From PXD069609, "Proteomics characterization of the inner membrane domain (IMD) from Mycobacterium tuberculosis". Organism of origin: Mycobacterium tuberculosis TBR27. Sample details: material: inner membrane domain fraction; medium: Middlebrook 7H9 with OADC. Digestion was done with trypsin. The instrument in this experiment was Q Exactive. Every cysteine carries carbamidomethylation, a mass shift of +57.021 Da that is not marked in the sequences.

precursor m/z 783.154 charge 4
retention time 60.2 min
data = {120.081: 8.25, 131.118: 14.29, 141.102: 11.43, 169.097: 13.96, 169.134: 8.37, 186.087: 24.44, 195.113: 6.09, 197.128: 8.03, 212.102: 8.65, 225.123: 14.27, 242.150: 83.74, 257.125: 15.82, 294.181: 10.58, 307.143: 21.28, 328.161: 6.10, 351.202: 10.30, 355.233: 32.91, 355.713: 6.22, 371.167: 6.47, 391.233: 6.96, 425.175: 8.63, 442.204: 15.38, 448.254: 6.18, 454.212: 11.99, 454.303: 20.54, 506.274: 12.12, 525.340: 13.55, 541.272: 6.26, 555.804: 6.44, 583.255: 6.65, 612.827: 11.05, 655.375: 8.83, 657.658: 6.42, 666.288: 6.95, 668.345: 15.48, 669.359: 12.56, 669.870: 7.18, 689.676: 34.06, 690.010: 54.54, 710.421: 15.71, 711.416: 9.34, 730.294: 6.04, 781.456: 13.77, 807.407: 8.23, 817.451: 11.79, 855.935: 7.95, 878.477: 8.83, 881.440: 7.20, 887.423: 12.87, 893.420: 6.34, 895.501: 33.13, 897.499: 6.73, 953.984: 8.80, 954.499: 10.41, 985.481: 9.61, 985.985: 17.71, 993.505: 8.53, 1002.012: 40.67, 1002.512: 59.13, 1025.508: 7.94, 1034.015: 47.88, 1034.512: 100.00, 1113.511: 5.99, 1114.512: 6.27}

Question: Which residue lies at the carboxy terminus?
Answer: Lysine, K.

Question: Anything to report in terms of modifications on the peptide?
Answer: Yes, it is modified: oxidation on M26.

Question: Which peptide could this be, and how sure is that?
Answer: LQIVAGQANPAPPVGPALGQHGVNIM(ox)EFCK
Estimated confidence: almost certain, 99%

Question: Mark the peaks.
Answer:
- 120.081: immonium F
- 225.123: b2-17
- 242.150: b2
- 257.125: internal-AGQ
- 294.181: internal-PPV
- 307.143: y2
- 328.161: internal-AGQA
- 351.202: internal-PPVG
- 355.233: b3
- 371.167: internal-GQAN
- 448.254: internal-PPVGP
- 454.212: y3
- 454.303: b4
- 525.340: b5
- 583.255: y4
- 666.288: y5-64
- 689.676: y19^3
- 690.010: y19^3 13C
- 710.421: b7
- 711.416: b7 13C
- 730.294: y5
- 781.456: b8
- 807.407: y23^3
- 878.477: b9-17
- 887.423: y16^2
- 893.420: y7-64
- 895.501: b9
- 985.481: y18^2
- 985.985: y18^2 13C
- 1002.012: y19-64^2
- 1002.512: y19-64^2 13C
- 1025.508: y19-17^2
- 1034.015: y19^2
- 1034.512: y19^2 13C
- 1113.511: y9
- 1114.512: y9 13C

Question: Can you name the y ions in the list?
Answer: y2, y3, y4, y5, y9, y16, y18, y19 and y23.

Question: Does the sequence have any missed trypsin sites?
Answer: No missed cleavages.